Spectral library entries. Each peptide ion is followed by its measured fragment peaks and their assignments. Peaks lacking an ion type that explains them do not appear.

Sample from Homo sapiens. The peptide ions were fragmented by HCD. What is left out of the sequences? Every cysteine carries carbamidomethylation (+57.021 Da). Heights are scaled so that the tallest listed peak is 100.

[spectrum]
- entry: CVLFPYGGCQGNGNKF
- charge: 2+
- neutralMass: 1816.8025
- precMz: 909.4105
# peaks
120.081 | 7 = imm F
133.043 | 12 = a1
136.076 | 4 = imm Y
213.159 | 2 = internal-VL
232.111 | 62 = a2
233.164 | 4 = internal-LF-CO
245.129 | 2 = internal-FP
260.106 | 100 = b2
261.160 | 2 = internal-LF
294.181 | 3 = y2
345.195 | 7 = a3
355.179 | 3 = b3-H2O
373.190 | 67 = b3
465.244 | 2 = y4
535.196 | 2 = internal-PYGGC
579.288 | 2 = y5
636.311 | 4 = y6
641.268 | 2 = y12-NH3++
649.783 | 8 = y12++
663.257 | 2 = internal-PYGGCQ
723.316 | 3 = y13++
747.345 | 2 = y7-NH3
764.366 | 1 = y7
900.398 | 1 = parent-H2O++
924.397 | 1 = y8
981.411 | 4 = y9
1021.420 | 2 = y10-NH3
1038.440 | 10 = y10
1201.502 | 5 = y11
1281.537 | 11 = y12-NH3
1298.558 | 49 = y12
1428.609 | 3 = y13-NH3
1445.623 | 10 = y13
1558.709 | 3 = y14
Confidence: 99%